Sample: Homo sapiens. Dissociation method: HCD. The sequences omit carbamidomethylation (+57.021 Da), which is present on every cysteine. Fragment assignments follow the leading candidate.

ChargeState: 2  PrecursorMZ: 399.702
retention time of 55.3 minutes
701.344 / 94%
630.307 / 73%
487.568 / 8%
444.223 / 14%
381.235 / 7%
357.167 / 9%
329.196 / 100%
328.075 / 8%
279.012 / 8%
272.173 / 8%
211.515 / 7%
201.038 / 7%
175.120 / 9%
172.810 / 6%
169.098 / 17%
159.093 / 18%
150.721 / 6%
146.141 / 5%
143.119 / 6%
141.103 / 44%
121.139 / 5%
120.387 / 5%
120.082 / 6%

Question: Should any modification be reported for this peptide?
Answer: Nope.

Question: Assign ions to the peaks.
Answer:
  175.12 y1
  272.17 y2
  329.20 y3
  444.22 y4
  630.31 y5
  701.34 y6
  169.10 b2
  141.10 a2
  159.09 imm. W

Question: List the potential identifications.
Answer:
* PAWDGPR | secure, 99%

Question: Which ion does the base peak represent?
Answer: The ion y3 gives the peak at m/z 329.196; it corresponds to the last 3 residues (GPR), charge 1+.

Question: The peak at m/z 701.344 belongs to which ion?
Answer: The identity of the m/z 701.344 peak is y6: the last 6 residues (AWDGPR), charge 1+.

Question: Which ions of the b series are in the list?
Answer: b2.

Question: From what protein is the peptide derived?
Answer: NAD-dependent protein deacylase sirtuin-6 (SIRT6, Q8N6T7), residues 274 to 280.